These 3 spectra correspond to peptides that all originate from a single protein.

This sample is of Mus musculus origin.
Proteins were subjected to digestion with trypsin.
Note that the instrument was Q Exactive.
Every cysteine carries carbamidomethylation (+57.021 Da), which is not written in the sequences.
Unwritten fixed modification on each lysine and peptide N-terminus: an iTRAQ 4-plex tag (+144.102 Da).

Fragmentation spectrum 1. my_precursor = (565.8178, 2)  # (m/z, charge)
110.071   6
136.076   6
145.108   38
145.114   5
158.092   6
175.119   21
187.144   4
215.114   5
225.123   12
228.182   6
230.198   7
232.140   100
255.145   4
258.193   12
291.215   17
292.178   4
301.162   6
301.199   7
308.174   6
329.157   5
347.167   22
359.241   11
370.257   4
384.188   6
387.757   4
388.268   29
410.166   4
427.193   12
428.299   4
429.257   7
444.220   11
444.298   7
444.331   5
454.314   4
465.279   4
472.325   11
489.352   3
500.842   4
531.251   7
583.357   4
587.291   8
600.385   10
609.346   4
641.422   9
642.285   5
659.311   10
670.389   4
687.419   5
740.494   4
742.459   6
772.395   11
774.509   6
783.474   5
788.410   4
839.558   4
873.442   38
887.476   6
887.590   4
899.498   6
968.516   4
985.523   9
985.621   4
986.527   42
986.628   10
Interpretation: ITLQSPN[Deamidated]GR
P(correct): 99%
Ions assigned:
* 145.108 = intact tag
* 158.092 = y1-17
* 175.119 = y1
* 215.114 = y2-17
* 230.198 = a1
* 232.140 = y2
* 258.193 = b1
* 329.157 = y3-18
* 347.167 = y3
* 359.241 = b2
* 427.193 = y4-17
* 444.220 = y4
* 444.331 = a3
* 454.314 = b3-18
* 472.325 = b3
* 531.251 = y5
* 583.357 = b4-17
* 600.385 = b4
* 642.285 = y6-17
* 659.311 = y6
* 670.389 = b5-17
* 687.419 = b5
* 772.395 = y7
* 873.442 = y8
* 899.498 = b7

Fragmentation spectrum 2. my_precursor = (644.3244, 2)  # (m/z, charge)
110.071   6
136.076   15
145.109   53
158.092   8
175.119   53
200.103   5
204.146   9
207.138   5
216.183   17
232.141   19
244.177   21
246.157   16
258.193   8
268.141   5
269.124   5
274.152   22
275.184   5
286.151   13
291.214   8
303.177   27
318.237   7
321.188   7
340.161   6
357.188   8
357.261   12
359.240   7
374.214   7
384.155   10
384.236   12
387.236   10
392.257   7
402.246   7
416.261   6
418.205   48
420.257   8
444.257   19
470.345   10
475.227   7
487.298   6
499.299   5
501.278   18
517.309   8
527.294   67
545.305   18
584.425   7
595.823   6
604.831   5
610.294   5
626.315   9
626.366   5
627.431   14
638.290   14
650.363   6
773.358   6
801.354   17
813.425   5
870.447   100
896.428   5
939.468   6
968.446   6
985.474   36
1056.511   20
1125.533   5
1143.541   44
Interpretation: SAN[Deamidated]GYYLAQR
P(correct): 99%
Ions assigned:
* 136.076 = immonium Y
* 145.109 = intact tag
* 158.092 = y1-17
* 175.119 = y1
* 200.103 = int AQ
* 204.146 = a1
* 232.141 = b1
* 275.184 = a2
* 286.151 = y2-17
* 303.177 = b2
* 357.188 = y3-17
* 374.214 = y3
* 384.155 = int GYY
* 418.205 = b3
* 475.227 = b4
* 487.298 = y4
* 610.294 = a5
* 638.290 = b5
* 650.363 = y5
* 773.358 = a6
* 801.354 = b6
* 813.425 = y6
* 870.447 = y7
* 896.428 = b7-18
* 968.446 = b8-17
* 985.474 = b8
* 1056.511 = y9

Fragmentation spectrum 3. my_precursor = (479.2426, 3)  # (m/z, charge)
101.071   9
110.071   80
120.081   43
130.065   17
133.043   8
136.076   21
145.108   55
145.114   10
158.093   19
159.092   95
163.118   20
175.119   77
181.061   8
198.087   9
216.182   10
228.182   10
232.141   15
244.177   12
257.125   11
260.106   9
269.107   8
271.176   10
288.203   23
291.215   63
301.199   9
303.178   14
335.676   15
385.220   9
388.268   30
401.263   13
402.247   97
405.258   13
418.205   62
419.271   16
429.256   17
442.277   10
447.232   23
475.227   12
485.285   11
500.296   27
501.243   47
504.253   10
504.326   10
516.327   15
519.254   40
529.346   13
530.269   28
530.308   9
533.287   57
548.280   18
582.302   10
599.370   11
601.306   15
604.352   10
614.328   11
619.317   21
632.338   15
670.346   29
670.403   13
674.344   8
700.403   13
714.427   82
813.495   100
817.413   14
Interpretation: SSQTAFHMQVR
P(correct): 90%
Ions assigned:
* 101.071 = immonium Q
* 110.071 = immonium H
* 120.081 = immonium F
* 145.108 = intact tag
* 158.093 = y1-17
* 175.119 = y1
* 232.141 = b1
* 335.676 = y5^2+
* 385.220 = y3-17
* 402.247 = y3
* 447.232 = b3
* 530.269 = b4-18
* 533.287 = y4
* 548.280 = b4
* 601.306 = b5-18
* 619.317 = b5
* 670.346 = y5
* 817.413 = y6

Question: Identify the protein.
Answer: Fascin-3 (Fscn3, Q9QXW4).

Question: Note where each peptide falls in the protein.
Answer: SSQTAFHMQVR (210-220), SANGYYLAQR (312-321), ITLQSPNGR (348-356).

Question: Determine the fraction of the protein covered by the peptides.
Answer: Residue count: 30 covered of 498 total (6%).